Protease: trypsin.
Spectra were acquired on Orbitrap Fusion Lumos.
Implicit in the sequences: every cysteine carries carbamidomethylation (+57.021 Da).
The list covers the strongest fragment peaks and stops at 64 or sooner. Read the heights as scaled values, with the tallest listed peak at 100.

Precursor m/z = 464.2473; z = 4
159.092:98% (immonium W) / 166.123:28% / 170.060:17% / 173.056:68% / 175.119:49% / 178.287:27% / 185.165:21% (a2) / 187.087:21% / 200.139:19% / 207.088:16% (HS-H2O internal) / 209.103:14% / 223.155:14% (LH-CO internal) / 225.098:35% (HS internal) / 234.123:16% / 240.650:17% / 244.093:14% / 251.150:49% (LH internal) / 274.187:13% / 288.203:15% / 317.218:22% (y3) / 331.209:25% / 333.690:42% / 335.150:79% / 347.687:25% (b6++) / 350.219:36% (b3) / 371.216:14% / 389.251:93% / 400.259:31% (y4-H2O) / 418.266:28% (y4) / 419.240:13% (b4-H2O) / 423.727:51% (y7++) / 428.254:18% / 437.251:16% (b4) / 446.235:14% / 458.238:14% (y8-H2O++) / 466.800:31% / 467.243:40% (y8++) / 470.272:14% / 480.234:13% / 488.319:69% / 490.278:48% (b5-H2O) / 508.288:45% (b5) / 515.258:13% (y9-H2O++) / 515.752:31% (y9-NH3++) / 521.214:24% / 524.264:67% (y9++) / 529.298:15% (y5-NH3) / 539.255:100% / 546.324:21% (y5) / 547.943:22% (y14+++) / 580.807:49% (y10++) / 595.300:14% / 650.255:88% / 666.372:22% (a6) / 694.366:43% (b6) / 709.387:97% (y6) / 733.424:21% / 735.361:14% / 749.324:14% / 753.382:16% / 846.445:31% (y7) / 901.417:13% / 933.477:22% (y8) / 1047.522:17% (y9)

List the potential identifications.
VLHSAWLNSHYQTGLK
ID confidence: 99%

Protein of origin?
Magnesium-transporting ATPase, P-type 1 (mgtA, P0ABB9), residues 399 to 414.

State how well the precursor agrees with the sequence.
m/z calculated: 464.2469. Resulting error: +0.9 ppm.